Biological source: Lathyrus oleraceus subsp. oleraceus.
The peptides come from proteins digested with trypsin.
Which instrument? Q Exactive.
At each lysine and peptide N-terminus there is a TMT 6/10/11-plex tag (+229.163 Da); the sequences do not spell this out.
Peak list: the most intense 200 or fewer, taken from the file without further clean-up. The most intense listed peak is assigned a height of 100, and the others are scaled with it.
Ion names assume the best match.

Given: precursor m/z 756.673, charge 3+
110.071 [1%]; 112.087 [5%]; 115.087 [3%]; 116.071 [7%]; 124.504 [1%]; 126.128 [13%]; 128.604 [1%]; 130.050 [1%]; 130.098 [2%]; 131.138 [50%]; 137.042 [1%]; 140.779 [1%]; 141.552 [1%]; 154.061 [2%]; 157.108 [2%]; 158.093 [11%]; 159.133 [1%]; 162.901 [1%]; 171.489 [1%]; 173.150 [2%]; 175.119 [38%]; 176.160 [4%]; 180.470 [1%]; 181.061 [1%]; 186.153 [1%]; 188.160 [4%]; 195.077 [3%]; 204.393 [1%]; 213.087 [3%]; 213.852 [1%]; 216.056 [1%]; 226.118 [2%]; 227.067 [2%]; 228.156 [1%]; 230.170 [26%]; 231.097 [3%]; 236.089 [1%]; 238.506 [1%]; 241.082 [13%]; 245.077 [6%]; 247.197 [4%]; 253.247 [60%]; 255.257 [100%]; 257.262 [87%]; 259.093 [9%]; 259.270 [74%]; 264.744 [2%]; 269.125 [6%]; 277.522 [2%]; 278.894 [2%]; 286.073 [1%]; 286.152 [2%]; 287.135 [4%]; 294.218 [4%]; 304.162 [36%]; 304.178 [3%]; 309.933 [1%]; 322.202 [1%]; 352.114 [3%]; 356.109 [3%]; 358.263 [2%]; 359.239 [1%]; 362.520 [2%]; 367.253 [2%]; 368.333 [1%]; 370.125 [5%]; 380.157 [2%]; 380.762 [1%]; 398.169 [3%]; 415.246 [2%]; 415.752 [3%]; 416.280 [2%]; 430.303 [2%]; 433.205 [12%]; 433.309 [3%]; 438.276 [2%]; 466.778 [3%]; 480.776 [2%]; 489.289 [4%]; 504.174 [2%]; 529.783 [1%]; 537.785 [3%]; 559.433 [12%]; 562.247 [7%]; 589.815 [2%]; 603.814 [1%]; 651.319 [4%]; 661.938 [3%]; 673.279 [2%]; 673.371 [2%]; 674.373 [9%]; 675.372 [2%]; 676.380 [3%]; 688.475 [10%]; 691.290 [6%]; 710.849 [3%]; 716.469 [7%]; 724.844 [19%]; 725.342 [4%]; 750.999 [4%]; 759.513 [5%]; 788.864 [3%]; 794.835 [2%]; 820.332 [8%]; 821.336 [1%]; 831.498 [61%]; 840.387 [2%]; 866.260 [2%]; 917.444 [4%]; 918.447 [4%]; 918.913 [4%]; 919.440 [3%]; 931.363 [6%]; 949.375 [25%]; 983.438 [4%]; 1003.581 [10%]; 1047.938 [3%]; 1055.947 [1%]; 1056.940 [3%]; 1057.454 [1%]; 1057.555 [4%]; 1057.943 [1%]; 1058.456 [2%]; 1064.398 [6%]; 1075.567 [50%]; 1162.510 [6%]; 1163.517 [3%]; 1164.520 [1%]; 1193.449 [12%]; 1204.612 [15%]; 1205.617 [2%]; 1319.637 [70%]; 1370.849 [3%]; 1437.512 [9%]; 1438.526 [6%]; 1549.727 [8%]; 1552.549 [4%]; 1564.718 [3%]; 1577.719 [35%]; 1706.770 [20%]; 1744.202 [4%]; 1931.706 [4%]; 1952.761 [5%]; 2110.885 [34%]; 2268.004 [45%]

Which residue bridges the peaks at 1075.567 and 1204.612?
A difference of 129.045 is observed; it matches glutamate (E), residue mass 129.043.

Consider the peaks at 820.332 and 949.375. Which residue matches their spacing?
The separation is 129.043, consistent with glutamate (E) at residue mass 129.043.

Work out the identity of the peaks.
y1+ +R	175.119
y2+ +E	304.162
y3+ +E	433.205
y4+ +E	562.247
y5+ +E	691.290
y6+ +E	820.332
y7+ +E	949.375
y8+ +D	1064.398
y9+ +E	1193.449
y11+ +ED	1437.512
y12+ +D	1552.549
b1++ +K	294.218
b2+ +E	716.469
b3+ +D	831.498
b4++ +E	480.776
b5+ +D	1075.567
b6+ +E	1204.612
b7+ +D	1319.637
b8++ +E	724.844
b9+ +E	1577.719
b10+ +E	1706.770
y1-H2O+	157.108
y1-NH3+	158.093
y2-H2O+	286.152
y2-NH3+	287.135
y5-H2O+	673.279
y7-H2O+	931.363
b5-H2O+	1057.555
b7-H2O++	651.319
a1+	559.433
a2+	688.475
a9+	1549.727
prec-NH3+++	750.999
prec+	2268.004
int. ED-H2O	227.067
int. EE-CO	231.097
int. EE-H2O	241.082
int. ED	245.077
int. EE	259.093
immonium R-NH3	112.087
whole tag	230.170
reporter ion	126.128
reporter ion	131.138
b8++ iso1	725.342
y6+ iso1	821.336
b6+ iso1	1205.617
y11+ iso1	1438.526

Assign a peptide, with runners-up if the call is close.
KEDEDEDEEEEEER
Posterior probability: 0.99

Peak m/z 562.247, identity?
Identity of m/z 562.247: y4+ - the last 4 residues (EEER), charge 1+.

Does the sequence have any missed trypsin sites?
1 altogether: after K1.

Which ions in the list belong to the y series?
y1, y2, y3, y4, y5, y6, y7, y8, y9, y11 and y12.